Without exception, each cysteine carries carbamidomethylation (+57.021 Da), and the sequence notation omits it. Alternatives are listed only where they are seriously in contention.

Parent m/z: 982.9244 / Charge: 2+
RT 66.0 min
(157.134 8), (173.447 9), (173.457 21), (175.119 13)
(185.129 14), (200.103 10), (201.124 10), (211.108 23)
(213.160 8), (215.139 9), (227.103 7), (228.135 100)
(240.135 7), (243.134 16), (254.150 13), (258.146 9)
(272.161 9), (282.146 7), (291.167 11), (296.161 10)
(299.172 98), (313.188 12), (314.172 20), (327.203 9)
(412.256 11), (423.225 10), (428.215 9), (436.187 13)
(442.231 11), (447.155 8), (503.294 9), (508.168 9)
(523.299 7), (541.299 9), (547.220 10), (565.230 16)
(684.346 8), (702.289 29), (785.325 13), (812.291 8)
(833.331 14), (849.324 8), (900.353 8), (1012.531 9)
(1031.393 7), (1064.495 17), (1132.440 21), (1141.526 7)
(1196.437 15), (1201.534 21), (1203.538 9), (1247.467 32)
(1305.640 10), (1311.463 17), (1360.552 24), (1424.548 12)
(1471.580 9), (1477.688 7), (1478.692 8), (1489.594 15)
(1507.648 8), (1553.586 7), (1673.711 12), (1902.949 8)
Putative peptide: VQALEIDTM[Oxidation]DMHECEK (65%) / VQALEIDTMDM[Oxidation]HECEK (30%)
Localization is not certain.
From protein: Lysine 5,6-aminomutase beta subunit (FN1862, Q8RHX8)
Protein positions: 96-111
Protein's organism: Fusobacterium nucleatum
Ion assignments (best match): 228.135 is b2, 299.172 is b3, 1247.467 is y10-CH4SO, 702.289 is y5, 1360.552 is y11-CH4SO, 211.108 is b2-NH3, 1132.440 is y9-CH4SO, 314.172 is internal ALE, 1311.463 is y10, 565.230 is y4, 243.134 is internal LE, 1196.437 is y9, 1489.594 is y12-CH4SO, 185.129 is internal AL, 833.331 is y6, 436.187 is y3, 1673.711 is y14-CH4SO, 313.188 is internal QAL, 1424.548 is y11, 442.231 is internal QALE, 412.256 is b4, 296.161 is internal ALE-H2O, 200.103 is internal QA, 547.220 is y4-H2O, 541.299 is b5, 258.146 is y2-H2O, 215.139 is internal LE-CO, 157.134 is internal AL-CO, 1553.586 is y12, 1031.393 is y8-CH4SO, 282.146 is b3-NH3

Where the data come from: Biological source: Fusobacterium nucleatum subsp. nucleatum ATCC 23726. Sample details: strain: ATCC 23726; material: cells; genome: NZ_CP028109.1. Protein cleavage by trypsin. Instrument: Orbitrap Fusion; fragmentation: HCD.